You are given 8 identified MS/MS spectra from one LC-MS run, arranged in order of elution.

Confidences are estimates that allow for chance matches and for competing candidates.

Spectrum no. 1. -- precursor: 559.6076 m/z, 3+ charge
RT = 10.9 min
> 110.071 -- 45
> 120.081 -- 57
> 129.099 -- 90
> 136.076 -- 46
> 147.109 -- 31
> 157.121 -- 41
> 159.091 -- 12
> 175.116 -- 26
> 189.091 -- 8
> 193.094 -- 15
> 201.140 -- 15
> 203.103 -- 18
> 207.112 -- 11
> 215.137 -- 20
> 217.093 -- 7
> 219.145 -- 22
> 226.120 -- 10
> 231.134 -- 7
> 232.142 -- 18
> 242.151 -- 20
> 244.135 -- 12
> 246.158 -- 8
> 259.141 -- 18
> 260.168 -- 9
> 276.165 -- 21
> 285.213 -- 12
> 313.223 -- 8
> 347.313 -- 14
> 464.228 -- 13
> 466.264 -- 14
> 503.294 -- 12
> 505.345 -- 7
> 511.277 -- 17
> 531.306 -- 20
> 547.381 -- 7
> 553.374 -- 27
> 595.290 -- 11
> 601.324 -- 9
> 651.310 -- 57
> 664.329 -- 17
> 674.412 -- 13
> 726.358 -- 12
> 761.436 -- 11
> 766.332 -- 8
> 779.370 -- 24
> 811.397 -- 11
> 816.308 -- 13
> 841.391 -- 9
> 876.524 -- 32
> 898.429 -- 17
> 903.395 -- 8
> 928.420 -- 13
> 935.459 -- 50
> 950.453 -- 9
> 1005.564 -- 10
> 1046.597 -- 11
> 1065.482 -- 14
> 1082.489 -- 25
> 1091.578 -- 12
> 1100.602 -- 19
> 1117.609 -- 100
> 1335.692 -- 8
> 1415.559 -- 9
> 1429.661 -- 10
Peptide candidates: {"FVNHLHSDYVTGMR isolated at M+1": "very likely, 90%"}
Assignments:
175.116 → y1
464.228 → y4
726.358 → y6
841.391 → y7
928.420 → y8
1065.482 → y9
1429.661 → y12
950.453 → b8
219.145 → a2
110.071 → immonium H
120.081 → immonium F
136.076 → immonium Y

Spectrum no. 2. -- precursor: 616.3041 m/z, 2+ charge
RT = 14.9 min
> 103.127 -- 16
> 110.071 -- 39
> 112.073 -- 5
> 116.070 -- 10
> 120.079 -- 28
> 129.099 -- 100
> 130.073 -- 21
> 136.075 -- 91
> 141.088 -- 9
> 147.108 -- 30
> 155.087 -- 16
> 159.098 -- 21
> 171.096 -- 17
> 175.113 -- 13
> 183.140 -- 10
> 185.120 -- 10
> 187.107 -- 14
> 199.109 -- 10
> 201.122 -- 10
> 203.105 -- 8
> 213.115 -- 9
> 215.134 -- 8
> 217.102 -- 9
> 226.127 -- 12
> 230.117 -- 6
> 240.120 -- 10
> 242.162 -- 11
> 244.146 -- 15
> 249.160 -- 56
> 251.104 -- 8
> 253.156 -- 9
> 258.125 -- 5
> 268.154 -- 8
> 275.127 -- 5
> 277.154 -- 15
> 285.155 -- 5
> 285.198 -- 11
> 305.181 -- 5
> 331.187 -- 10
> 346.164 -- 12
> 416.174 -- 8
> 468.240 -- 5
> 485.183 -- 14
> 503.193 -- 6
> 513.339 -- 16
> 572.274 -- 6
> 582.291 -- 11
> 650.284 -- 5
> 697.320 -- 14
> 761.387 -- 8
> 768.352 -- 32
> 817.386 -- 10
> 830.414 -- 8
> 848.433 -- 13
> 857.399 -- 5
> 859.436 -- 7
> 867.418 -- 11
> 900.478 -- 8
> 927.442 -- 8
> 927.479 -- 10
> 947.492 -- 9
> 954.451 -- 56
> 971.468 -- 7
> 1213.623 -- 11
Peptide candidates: {"YLSVADNYASK isolated at M+1": "near certain, 99%"}
Assignments:
305.181 → y3
468.240 → y4
582.291 → y5
697.320 → y6
768.352 → y7
867.418 → y8
954.451 → y9
277.154 → b2
249.160 → a2
136.075 → immonium Y

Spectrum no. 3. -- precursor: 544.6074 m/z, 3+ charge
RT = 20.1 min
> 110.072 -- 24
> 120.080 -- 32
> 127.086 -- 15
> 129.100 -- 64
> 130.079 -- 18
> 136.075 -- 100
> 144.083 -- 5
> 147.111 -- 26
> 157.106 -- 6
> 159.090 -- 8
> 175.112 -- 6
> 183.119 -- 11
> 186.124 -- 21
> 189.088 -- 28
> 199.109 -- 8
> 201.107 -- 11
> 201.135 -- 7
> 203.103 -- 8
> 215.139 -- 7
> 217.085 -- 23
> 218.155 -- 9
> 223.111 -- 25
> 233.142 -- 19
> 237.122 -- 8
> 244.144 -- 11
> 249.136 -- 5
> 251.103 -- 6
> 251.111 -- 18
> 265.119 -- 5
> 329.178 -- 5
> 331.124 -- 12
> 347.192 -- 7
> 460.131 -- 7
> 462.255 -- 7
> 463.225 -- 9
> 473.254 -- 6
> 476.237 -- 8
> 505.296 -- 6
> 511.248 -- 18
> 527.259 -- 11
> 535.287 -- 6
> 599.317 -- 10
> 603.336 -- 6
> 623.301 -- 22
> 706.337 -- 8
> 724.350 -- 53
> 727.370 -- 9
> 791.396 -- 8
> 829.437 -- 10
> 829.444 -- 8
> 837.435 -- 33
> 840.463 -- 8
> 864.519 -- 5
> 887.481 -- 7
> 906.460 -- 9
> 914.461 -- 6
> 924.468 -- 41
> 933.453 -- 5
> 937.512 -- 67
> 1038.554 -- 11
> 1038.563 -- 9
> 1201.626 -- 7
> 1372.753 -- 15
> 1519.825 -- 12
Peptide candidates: {"SENVYTPLQHISDK isolated at M+1": "near certain, 99%"}
Assignments:
147.111 → y1
462.255 → y4
599.317 → y5
727.370 → y6
840.463 → y7
937.512 → y8
1038.554 → y9
1201.626 → y10
217.085 → b2
331.124 → b3
189.088 → a2
110.072 → immonium H
136.075 → immonium Y

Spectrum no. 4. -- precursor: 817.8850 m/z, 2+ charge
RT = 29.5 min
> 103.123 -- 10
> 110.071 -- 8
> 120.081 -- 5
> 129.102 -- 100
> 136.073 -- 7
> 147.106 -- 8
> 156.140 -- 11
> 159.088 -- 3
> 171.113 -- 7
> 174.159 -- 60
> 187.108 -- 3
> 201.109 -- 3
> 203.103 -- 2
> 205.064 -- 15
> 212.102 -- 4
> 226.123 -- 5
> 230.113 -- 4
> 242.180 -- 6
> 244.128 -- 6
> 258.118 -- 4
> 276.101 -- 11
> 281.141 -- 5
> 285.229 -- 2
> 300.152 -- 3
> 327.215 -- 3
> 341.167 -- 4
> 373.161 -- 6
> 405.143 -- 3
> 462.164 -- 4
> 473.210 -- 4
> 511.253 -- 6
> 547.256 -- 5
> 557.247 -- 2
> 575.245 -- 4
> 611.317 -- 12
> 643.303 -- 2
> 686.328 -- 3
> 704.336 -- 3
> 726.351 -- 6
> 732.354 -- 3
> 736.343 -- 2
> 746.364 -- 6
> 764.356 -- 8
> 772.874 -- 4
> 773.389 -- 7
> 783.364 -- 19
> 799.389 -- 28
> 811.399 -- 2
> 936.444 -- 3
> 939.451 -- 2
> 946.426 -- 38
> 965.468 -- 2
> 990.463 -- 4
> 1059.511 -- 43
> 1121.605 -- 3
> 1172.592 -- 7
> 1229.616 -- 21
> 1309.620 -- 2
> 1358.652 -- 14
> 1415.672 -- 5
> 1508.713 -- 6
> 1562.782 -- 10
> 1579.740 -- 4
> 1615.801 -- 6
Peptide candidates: {"M[+15.9949]GAEGIIYGDSVSYR isolated at M+1": "near certain, 99%"}
Assignments:
611.317 → y5
783.364 → y7
946.426 → y8
1059.511 → y9
1172.592 → y10
1229.616 → y11
1358.652 → y12
205.064 → b2
276.101 → b3
405.143 → b4
462.164 → b5
575.245 → b6
212.102 → b3-CH4SO
511.253 → b6-CH4SO
547.256 → a6
136.073 → immonium Y

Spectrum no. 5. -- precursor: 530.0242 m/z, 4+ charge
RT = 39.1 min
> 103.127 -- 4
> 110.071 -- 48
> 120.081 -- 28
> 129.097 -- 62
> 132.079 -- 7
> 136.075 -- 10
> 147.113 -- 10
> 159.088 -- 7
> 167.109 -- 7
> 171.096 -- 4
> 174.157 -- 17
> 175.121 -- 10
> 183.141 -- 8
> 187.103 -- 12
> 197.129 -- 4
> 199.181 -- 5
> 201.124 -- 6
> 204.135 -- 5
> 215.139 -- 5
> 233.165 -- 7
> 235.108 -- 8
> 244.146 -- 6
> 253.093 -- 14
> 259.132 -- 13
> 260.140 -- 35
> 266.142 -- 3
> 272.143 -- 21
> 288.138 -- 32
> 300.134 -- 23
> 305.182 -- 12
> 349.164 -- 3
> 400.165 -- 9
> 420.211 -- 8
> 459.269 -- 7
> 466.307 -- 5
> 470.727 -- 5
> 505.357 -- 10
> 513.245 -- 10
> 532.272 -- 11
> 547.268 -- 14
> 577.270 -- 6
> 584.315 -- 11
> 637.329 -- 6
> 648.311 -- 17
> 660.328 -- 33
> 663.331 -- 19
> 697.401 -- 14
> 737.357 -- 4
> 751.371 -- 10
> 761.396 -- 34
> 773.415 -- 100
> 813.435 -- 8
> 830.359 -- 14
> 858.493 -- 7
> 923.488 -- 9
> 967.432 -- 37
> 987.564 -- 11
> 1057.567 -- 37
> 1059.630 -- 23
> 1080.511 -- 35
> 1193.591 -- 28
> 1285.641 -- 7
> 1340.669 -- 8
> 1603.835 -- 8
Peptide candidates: {"HDFITTDHLLFIDKDTGK isolated at M+1": "near certain, 99%"}
Assignments:
147.113 → y1
204.135 → y2
305.182 → y3
420.211 → y4
663.331 → y6
923.488 → y8
1603.835 → y14
253.093 → b2
400.165 → b3
513.245 → b4
830.359 → b7
967.432 → b8
1080.511 → b9
1193.591 → b10
1340.669 → b11
266.142 → y5-NH3 2+
110.071 → immonium H
120.081 → immonium F

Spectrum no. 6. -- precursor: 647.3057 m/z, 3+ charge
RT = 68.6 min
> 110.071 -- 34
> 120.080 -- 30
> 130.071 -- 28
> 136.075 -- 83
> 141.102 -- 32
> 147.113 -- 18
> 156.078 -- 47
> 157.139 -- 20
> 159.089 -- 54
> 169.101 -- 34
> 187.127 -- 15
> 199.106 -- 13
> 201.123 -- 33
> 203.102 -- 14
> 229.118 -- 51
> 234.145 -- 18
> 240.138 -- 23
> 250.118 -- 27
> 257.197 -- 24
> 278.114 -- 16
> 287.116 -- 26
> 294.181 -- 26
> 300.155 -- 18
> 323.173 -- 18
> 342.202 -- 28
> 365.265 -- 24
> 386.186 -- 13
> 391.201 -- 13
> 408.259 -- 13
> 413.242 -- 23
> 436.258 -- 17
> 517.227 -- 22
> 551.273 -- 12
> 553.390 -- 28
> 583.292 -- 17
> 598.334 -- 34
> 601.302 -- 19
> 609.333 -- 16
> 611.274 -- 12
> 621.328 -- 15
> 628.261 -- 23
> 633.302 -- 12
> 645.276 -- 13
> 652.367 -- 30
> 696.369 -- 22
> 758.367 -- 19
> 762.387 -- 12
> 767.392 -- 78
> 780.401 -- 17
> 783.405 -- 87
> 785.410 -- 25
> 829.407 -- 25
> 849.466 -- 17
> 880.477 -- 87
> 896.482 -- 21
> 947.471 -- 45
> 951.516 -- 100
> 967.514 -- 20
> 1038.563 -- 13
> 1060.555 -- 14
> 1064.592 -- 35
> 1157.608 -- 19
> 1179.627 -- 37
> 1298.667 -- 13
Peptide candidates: {"NYINQYSEVAIQMVMH": "near certain, 99%"}
Precursor error: -0.8 ppm
Assignments:
156.078 → y1
287.116 → y2
386.186 → y3
517.227 → y4
645.276 → y5
758.367 → y6
829.407 → y7
278.114 → b2
391.201 → b3
633.302 → b5
628.261 → y5-NH3
250.118 → a2
300.155 → int(EVA)
413.242 → int(EVAI)
110.071 → immonium H
136.075 → immonium Y

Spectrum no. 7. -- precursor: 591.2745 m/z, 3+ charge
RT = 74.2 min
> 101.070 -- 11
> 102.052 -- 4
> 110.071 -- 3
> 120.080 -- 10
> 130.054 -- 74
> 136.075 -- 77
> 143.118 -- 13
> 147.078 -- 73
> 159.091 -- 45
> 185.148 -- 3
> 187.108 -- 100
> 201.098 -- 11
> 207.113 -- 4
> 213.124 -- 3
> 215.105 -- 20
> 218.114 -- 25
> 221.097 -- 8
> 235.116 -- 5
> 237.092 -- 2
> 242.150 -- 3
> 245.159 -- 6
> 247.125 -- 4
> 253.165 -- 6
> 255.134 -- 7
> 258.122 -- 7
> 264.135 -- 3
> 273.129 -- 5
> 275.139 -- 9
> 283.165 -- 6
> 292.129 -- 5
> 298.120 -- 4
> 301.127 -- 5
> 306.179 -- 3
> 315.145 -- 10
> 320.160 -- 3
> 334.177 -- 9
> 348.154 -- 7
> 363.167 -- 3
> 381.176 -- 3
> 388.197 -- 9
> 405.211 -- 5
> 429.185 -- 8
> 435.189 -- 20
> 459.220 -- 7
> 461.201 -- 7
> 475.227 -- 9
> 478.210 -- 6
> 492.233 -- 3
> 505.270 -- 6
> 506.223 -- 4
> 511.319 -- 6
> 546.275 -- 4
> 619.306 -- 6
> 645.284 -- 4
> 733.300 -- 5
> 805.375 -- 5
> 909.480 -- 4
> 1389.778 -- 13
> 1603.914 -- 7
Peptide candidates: {"DVYGIAWASNWQYAQ": "near certain, 99%"}
Precursor error: +0.8 ppm
Assignments:
147.078 → y1
218.114 → y2
381.176 → y3
215.105 → b2
435.189 → b4
619.306 → b6
805.375 → b7
363.167 → y3-H2O
187.108 → a2
242.150 → int(GIA)
258.122 → int(AW)
264.135 → int(QY-CO)
292.129 → int(QY)
315.145 → int(WQ)
320.160 → int(VYG)
334.177 → int(YGI)
405.211 → int(YGIA)
478.210 → int(WQY)
101.070 → immonium Q
136.075 → immonium Y
159.091 → immonium W

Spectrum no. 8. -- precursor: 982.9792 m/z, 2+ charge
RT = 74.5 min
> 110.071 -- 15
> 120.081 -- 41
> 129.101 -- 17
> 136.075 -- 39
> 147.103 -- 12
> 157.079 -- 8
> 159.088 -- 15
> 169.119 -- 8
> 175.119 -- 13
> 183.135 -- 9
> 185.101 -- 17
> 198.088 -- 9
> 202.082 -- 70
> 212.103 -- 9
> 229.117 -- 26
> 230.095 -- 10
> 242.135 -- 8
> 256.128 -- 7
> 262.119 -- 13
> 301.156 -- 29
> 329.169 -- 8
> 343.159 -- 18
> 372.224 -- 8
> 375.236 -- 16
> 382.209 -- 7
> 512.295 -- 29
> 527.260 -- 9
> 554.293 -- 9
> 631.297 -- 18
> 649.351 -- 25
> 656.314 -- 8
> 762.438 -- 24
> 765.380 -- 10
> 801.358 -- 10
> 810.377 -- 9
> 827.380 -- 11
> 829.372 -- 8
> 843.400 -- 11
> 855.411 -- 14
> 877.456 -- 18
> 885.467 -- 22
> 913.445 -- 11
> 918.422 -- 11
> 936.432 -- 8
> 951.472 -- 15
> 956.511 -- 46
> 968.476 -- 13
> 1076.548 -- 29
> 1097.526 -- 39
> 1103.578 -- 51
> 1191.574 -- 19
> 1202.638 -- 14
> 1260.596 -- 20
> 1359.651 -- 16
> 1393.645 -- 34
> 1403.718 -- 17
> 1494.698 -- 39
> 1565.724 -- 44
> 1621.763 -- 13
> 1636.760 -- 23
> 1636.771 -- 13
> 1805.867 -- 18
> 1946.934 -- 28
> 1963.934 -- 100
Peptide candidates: {"GTGLAATSDDAQDIHHSIR": "near certain, 99%"}
Precursor error: +4.6 ppm
Assignments:
175.119 → y1
375.236 → y3
512.295 → y4
649.351 → y5
762.438 → y6
877.456 → y7
1076.548 → y9
1191.574 → y10
1393.645 → y12
1494.698 → y13
1565.724 → y14
1636.771 → y15
810.377 → y15-NH3 2+
198.088 → b3-H2O
382.209 → b5-H2O
554.293 → b7-H2O
110.071 → immonium H

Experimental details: Enzymatic digestion was performed using trypsin.